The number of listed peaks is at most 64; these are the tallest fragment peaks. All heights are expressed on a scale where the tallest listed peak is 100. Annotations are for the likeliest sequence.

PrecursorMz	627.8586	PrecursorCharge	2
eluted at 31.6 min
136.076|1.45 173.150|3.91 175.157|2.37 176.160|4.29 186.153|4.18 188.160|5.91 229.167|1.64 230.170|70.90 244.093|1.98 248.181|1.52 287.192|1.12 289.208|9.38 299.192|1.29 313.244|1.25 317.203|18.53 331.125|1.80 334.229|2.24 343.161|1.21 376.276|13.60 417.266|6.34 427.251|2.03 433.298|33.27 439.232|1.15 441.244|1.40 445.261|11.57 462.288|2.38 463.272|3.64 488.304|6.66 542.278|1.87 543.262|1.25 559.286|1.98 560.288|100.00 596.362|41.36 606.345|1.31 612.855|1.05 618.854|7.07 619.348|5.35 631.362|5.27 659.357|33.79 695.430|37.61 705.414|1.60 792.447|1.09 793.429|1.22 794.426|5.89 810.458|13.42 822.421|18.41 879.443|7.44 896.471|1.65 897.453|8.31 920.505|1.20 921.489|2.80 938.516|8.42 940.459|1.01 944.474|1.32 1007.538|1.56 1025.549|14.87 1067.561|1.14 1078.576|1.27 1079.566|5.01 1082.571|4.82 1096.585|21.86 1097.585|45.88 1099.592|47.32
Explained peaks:
376.276,y1 +K(tmt)
433.298,y2 +G
596.362,y3 +Y
695.430,y4 +V
810.458,y5 +D
938.516,y6 +Q
317.203,b1 +(tmt)-S
445.261,b2 +Q
560.288,b3 +D
659.357,b4 +V
822.421,b5 +Y
879.443,b6 +G
792.447,y5-18
793.429,y5-17
920.505,y6-18
921.489,y6-17
427.251,b2-18
542.278,b3-18
543.262,b3-17
289.208,a1
417.266,a2
631.362,a4
794.426,a5
618.854,p-18^2+
619.348,p-17^2+
244.093,internal-QD
343.161,internal-QDV
136.076,immonium Y
230.170,intact tag
Hits: {"(tmt)-SQDVYGK(tmt)": "99%"}
Elemental formula: C50[13C]8H93N11[15N]2O17; Error: +0.4 ppm; Matched intensity: 69%; Protein: Lipid storage droplets surface-binding protein 2 (Lsd-2, Q9VXY7); Location: 56-62; Species: Drosophila melanogaster; Residues whose order the peaks leave open: none

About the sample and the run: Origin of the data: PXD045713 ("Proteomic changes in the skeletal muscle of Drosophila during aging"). Sample: Drosophila melanogaster. Recorded for this sample: run type: fraction series; strain: w1118; material: thorax (skeletal muscle), male; mixed conditions: age 1 week and 8 weeks; fraction: 13. Digestion enzyme: trypsin. Acquisition: HCD on Orbitrap Fusion.